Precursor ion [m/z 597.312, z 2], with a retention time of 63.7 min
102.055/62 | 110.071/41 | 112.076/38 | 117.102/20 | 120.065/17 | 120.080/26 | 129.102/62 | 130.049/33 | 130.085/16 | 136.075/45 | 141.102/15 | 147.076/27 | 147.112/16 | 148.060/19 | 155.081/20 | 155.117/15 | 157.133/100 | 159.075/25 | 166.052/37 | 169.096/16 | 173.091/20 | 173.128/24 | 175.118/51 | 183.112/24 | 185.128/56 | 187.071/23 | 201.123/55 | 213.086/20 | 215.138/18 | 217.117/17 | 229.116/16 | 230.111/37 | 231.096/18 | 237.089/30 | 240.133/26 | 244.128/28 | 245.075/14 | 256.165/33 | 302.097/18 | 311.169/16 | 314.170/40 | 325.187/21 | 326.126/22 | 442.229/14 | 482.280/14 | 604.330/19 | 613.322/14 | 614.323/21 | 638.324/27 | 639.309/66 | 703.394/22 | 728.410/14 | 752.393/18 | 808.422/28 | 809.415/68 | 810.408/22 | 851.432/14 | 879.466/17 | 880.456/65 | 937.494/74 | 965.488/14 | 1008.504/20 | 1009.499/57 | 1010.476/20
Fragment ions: 102.055: imm. E; 136.075: imm. Y; 157.133: a2; 175.118: y1; 185.128: b2; 314.170: b3; 442.229: b5; 639.309: y5; 752.393: y6; 809.415: y7; 880.456: y8; 1009.499: y9
Match: AIEAGISVYN(deam)R [0.95]
Modifications: deamidation on N10
Elemental formula: C52H84N14O18
Explained intensity: 34%
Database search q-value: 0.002
From protein: Dihydropteroate synthase (GXM18_01145, A0ABX6J5X4)
Residues: 85-95
Species: Blautia producta
Neutral mass: 1192.609 Da
Order taken from the database: A1-I2, S7-N10

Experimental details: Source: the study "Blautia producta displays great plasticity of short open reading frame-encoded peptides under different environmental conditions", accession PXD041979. In terms of species, the sample is from Blautia producta ATCC 27340 = DSM 2950. These conditions combined YCFA or BHI medium, different pH values and supplements (yeast extract, short-chain fatty acids or LPS). Full proteomes and low-molecular-weight fractions (after acidic or basic depletion of large proteins) were analysed by bottom-up proteomics, and two conditions were also analysed by top-down proteomics. Protein cleavage by trypsin. The fragmentation method was HCD.